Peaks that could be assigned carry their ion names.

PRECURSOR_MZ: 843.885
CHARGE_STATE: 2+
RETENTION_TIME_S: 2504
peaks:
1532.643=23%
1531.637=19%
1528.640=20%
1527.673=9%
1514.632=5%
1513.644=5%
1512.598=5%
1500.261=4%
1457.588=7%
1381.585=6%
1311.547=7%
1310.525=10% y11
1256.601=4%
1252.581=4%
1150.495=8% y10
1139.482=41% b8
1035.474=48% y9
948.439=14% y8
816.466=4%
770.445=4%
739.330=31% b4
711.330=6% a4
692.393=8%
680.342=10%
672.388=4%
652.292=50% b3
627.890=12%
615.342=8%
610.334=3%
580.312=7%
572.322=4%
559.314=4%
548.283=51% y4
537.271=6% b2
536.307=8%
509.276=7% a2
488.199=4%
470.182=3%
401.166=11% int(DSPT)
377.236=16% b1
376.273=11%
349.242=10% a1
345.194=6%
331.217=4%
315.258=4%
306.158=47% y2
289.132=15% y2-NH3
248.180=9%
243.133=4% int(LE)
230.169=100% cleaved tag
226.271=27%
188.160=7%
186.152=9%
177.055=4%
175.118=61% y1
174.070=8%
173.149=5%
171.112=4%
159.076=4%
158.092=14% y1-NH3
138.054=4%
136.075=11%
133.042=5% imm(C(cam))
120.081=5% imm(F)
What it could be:
  (+229.16)-FC(+57.02)DSPTSDLEMR, 99%
Modified residues: a TMT 6/10/11-plex tag on the N-terminus and carbamidomethylation on C2
Theoretical neutral mass: 1685.7592 Da
Matched intensity: 64%
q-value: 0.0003
Protein match: Zinc finger protein 609 (ZNF609, O15014)
Protein positions: 355-366
Organism: Homo sapiens
Order not fixed by the main ion series: P5-D8, L9-E10

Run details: Sample species: Homo sapiens. Recorded for this sample: strain: SaOS-2; material: osteosarcoma cells; tmt mix: MST4 overexpression and empty vector control, three replicates each. Cleavage enzyme: trypsin. Instrument: Orbitrap Fusion, HCD.